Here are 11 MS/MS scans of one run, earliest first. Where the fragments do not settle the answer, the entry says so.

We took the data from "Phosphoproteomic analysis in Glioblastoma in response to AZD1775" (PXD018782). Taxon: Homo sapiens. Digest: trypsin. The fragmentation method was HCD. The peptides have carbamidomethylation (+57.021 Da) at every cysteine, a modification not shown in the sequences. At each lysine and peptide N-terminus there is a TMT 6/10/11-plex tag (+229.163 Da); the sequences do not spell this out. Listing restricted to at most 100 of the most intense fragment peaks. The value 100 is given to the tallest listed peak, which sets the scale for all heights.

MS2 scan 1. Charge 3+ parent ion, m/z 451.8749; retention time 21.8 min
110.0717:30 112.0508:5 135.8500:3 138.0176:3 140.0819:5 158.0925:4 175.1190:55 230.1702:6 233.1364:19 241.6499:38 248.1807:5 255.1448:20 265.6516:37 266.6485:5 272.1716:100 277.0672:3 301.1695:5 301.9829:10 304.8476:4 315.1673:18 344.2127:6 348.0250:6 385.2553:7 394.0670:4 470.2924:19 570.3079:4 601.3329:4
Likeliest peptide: no reliable match

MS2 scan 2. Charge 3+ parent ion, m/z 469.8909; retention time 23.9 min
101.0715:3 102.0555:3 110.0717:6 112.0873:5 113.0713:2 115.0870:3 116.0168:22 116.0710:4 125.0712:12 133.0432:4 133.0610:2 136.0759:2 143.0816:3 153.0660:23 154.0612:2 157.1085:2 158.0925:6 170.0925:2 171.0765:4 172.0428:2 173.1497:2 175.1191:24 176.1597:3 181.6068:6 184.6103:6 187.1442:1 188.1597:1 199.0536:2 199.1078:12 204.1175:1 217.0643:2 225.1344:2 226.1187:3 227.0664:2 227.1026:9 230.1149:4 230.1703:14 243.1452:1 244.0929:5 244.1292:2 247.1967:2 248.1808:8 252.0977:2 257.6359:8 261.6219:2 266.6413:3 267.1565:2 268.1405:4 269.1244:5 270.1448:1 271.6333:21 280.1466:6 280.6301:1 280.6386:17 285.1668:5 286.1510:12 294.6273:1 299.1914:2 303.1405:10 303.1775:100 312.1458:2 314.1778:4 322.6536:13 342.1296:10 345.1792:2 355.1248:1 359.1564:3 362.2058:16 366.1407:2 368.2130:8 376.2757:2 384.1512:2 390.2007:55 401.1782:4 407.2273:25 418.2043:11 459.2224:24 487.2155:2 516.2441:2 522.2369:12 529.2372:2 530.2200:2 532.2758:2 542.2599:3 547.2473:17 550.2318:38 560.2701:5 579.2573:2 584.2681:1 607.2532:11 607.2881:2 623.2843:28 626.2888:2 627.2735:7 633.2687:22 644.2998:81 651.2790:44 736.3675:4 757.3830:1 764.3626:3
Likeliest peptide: no confident match

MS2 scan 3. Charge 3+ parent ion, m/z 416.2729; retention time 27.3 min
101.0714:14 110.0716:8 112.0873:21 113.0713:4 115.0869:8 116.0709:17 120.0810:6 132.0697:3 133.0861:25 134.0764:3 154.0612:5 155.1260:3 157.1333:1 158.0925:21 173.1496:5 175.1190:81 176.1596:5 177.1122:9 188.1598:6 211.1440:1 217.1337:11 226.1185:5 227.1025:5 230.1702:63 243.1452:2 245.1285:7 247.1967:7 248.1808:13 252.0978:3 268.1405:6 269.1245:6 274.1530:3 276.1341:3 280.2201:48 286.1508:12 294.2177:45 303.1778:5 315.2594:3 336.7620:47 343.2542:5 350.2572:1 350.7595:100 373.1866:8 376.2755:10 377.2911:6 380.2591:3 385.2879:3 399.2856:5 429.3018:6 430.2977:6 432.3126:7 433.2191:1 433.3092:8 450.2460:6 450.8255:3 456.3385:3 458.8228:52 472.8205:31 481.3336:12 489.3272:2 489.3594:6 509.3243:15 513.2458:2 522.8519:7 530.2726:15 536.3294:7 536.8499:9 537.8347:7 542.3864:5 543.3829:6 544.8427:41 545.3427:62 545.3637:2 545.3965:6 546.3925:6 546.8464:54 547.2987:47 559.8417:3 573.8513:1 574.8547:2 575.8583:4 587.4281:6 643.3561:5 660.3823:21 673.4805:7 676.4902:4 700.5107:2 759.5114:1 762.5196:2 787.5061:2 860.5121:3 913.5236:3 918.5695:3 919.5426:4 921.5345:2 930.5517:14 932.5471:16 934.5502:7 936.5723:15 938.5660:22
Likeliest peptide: no confident match

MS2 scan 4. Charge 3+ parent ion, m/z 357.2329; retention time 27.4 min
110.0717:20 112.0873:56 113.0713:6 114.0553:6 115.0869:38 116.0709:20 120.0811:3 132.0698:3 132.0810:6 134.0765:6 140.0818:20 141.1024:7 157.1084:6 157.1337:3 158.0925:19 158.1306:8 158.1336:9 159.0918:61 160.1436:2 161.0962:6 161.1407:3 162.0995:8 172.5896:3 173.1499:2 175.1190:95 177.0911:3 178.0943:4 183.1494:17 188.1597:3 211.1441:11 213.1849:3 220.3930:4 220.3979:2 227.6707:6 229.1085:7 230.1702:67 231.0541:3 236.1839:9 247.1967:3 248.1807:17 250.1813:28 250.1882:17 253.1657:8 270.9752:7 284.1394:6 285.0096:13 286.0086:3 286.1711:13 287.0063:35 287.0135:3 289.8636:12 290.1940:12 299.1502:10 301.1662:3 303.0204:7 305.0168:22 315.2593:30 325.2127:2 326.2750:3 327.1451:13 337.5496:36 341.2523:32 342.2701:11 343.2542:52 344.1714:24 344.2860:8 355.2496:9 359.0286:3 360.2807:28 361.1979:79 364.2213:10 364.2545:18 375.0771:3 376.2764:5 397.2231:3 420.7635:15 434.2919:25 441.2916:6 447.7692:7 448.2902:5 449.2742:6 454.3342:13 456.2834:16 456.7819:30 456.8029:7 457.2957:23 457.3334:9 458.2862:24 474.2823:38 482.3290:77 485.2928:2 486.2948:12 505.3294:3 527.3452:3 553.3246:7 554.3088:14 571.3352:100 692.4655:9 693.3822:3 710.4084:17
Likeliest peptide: not identified

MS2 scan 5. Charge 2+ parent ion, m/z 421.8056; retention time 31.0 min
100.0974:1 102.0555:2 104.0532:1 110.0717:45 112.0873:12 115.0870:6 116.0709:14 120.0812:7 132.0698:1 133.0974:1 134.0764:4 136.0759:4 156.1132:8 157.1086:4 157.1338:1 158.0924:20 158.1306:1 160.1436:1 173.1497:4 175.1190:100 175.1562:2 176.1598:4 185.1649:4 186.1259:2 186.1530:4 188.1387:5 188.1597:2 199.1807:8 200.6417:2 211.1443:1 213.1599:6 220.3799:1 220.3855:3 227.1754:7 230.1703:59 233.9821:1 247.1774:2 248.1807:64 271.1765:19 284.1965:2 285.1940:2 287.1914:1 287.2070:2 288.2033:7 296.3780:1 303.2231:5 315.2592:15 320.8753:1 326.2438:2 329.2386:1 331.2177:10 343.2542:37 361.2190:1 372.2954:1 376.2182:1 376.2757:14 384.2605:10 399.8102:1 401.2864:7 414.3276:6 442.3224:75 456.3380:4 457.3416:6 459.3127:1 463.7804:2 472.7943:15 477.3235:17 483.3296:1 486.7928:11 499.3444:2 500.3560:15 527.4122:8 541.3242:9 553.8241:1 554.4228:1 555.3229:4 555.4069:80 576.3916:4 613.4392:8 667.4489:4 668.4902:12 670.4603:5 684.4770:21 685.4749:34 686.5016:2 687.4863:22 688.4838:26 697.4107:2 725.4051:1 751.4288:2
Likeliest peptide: unassigned

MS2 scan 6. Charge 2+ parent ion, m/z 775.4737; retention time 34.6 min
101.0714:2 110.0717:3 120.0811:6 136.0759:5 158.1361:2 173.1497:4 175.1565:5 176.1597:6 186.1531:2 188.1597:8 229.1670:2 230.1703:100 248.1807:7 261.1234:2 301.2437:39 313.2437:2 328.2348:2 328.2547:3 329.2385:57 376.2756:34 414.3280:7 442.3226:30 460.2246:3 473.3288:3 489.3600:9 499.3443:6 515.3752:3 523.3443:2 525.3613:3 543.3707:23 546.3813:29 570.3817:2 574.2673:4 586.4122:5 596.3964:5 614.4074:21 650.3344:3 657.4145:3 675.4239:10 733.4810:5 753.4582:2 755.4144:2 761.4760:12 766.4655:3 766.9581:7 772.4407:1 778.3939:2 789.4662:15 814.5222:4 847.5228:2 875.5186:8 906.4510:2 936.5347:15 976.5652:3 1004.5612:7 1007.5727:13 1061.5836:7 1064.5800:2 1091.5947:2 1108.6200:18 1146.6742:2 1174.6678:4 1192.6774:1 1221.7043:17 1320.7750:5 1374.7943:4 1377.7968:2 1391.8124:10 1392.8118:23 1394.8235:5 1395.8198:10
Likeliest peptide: not identified

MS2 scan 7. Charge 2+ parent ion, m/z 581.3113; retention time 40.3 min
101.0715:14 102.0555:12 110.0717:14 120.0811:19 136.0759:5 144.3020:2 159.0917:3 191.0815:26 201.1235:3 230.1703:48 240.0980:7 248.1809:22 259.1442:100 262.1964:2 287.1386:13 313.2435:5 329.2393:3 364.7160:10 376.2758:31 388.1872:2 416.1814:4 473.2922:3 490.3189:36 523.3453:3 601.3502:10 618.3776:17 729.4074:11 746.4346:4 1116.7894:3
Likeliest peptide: unassigned

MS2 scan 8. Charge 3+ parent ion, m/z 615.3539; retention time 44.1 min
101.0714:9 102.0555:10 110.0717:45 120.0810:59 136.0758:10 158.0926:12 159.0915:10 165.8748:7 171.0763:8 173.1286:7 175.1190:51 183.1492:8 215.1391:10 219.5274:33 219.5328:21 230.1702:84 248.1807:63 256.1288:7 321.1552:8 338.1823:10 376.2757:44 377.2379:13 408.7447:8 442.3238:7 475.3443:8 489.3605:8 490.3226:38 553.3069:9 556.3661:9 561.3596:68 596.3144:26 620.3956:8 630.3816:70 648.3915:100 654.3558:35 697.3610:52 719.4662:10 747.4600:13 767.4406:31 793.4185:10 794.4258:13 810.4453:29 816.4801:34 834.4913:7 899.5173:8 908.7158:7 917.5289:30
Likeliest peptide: no confident match

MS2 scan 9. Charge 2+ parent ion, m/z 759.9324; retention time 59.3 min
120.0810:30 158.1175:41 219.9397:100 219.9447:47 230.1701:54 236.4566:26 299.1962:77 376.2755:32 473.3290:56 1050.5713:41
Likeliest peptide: unidentified

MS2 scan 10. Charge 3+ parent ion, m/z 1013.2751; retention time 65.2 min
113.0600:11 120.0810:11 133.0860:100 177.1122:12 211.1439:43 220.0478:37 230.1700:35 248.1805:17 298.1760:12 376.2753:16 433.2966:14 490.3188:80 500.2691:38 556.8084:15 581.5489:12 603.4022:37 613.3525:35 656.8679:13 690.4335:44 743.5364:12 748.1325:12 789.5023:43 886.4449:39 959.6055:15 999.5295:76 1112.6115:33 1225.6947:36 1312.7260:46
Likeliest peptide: no peptide assigned

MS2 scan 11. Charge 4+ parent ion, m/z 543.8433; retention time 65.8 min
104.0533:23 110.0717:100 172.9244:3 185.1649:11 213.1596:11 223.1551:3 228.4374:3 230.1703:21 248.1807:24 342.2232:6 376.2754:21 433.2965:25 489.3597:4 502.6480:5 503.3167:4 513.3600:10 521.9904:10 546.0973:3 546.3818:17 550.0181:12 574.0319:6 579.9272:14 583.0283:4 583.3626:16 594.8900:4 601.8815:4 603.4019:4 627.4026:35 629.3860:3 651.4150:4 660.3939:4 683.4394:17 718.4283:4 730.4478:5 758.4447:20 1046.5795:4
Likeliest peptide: no confident match